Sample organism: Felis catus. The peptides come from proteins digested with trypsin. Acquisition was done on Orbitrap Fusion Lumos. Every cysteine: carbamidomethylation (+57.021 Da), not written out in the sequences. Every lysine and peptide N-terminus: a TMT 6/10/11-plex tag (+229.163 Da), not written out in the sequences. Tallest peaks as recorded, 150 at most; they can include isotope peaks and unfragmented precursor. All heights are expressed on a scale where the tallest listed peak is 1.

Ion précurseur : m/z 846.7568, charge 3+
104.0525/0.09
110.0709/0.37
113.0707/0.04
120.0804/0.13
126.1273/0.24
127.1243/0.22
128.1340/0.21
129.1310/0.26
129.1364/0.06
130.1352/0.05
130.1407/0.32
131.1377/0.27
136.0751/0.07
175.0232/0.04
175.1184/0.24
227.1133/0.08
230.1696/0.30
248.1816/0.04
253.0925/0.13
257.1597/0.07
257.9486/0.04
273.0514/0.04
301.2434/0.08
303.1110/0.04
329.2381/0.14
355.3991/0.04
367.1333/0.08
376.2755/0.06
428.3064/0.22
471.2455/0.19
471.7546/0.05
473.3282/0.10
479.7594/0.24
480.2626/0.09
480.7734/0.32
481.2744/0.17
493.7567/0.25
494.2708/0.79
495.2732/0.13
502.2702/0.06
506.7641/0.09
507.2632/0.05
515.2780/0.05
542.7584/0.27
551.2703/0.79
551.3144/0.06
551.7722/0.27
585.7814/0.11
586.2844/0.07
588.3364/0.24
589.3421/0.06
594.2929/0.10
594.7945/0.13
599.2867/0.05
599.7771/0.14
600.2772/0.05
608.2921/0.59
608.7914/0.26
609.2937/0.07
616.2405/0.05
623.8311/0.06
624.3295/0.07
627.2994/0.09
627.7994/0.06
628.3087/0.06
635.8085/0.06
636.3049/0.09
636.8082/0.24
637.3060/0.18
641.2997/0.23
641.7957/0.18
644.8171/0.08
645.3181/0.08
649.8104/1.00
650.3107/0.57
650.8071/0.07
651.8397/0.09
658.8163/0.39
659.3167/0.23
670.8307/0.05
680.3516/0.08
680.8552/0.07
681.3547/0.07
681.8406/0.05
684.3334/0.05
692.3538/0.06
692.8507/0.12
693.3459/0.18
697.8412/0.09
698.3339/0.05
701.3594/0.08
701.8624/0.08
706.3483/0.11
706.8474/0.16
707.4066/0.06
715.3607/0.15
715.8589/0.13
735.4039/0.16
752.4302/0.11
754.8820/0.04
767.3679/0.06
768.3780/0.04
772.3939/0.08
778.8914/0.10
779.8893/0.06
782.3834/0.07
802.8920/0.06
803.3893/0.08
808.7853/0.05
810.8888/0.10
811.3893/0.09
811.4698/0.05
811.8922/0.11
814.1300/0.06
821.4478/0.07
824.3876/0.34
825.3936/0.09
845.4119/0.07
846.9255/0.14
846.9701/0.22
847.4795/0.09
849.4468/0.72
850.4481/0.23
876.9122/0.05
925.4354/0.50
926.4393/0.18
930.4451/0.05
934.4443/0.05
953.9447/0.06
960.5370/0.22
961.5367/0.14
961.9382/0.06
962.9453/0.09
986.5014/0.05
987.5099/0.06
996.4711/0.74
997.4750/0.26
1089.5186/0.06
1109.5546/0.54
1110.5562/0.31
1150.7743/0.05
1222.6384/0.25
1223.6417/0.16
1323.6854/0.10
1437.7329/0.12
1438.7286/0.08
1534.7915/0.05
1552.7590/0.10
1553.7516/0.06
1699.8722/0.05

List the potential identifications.
VVCFNHDNTLLATGGTDGYVR
Probability: 0.99

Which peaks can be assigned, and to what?
649.8104  b9-H2O 2+
551.2703  b7 2+
494.2708  y4
996.4711  y10
849.4468  b5
608.2921  b8 2+
650.3107  b9-H2O 2+ iso1
1109.5546  y11
925.4354  y9
658.8163  b9 2+
110.0709  H immonium
824.3876  y8
130.1407  tag reporter
1110.5562  y11 iso1
230.1696  cleaved tag
551.7722  b7 2+ iso1
542.7584  b7-NH3 2+
131.1377  tag reporter
129.1310  tag reporter
997.4750  y10 iso1
608.7914  b8 2+ iso1
493.7567  b6 2+
1222.6384  y12
588.3364  b3
126.1273  tag reporter
175.1184  y1
850.4481  b5 iso1
659.3167  b9 2+ iso1
428.3064  b2
127.1243  tag reporter
128.1340  tag reporter
926.4393  y9 iso1
735.4039  b4
706.8474  b10-NH3 2+
1223.6417  y12 iso1
715.3607  b10 2+
329.2381  b1
599.7771  b8-NH3 2+
253.0925  internal HD
495.2732  y4 iso1
120.0804  F immonium
715.8589  b10 2+ iso1
1437.7329  y14
706.3483  b10-H2O 2+
1552.7590  y15
1323.6854  y13
825.3936  y8 iso1
301.2434  a1
1438.7286  y14 iso1
367.1333  internal NHD
821.4478  a5
257.1597  y2-NH3
609.2937  b8 2+ iso2
650.8071  b9-H2O 2+ iso2
136.0751  Y immonium
129.1364  tag reporter
1553.7516  y15 iso1
589.3421  b3 iso1
707.4066  a4
767.3679  y7
987.5099  b6 iso1
130.1352  tag reporter
986.5014  b6
600.2772  b8-NH3 2+ iso1
599.2867  b8-H2O 2+
768.3780  y7 iso1

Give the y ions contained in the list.
y1, y4, y7, y8, y9, y10, y11, y12, y13, y14 and y15.